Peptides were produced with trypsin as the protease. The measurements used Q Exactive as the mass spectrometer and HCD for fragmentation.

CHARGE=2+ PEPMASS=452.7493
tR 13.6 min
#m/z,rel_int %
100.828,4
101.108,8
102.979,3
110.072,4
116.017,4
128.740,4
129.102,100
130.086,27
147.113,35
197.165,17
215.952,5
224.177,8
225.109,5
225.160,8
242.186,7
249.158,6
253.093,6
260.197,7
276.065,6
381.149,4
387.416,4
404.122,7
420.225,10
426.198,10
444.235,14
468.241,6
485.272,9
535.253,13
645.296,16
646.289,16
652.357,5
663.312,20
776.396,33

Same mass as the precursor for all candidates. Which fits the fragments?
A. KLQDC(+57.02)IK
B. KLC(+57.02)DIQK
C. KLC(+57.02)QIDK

The answer is A, KLQDC(+57.02)IK.

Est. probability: 0.99
Peaks accounted for:
147.113	y1
260.197	y2
420.225	y3
535.253	y4
663.312	y5
776.396	y6
242.186	b2
485.272	b4
645.296	b5
129.102	y1-H2O
130.086	y1-NH3
646.289	y5-NH3
224.177	b2-H2O
225.160	b2-NH3
468.241	b4-NH3
101.108	a1
444.235	precursor-NH3²⁺
276.065	internal DC(+57.02)
404.122	internal QDC(+57.02)